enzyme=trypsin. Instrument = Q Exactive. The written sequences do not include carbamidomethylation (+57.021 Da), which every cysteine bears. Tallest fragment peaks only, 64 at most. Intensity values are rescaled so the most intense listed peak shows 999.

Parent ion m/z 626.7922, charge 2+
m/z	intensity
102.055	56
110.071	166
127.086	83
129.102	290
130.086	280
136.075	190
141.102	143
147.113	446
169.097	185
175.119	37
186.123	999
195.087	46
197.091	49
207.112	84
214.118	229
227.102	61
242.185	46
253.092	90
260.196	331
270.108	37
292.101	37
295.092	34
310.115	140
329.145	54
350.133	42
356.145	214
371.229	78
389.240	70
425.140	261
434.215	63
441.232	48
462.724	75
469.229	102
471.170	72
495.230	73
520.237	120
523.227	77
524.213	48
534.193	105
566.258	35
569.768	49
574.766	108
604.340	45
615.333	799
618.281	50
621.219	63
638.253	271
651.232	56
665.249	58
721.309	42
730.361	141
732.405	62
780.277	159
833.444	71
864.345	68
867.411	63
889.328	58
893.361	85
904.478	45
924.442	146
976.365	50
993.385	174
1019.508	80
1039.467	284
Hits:
1) NVDGHDPEEIK (confidence 99%)
Mods: none
Molecular formula: C52H81N15O21
Precursor mass error: -2.6 ppm
Intensity explained: 76%
Bonds covered: 9 of 10
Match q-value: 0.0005
Neutral mass: 1251.570 Da
Order taken from the database: P7-E8
Fragment annotation: imm. E at 102.06, imm. H at 110.07, y1-H2O at 129.10, y1-NH3 at 130.09, y1 at 147.11, a2 at 186.12, internal GH at 195.09, b2-NH3 at 197.09, b2 at 214.12, internal PE at 227.10, y2-H2O at 242.19, internal HD at 253.09, y2 at 260.20, internal DGH at 310.12, b3 at 329.15, internal PEE at 356.15, y3-H2O at 371.23, y3 at 389.24, internal DGHD at 425.14, y7^2+ at 434.22, y8^2+ at 462.72, internal PEEI at 469.23, internal DPEE at 471.17, a5 at 495.23, y9^2+ at 520.24, b5 at 523.23, y10^2+ at 569.77, y5 at 615.33, parent-NH3^2+ at 618.28, b6 at 638.25, y6 at 730.36, b8 at 864.35, y7 at 867.41, y8 at 924.44, b9-NH3 at 976.37, b9 at 993.39, y9 at 1039.47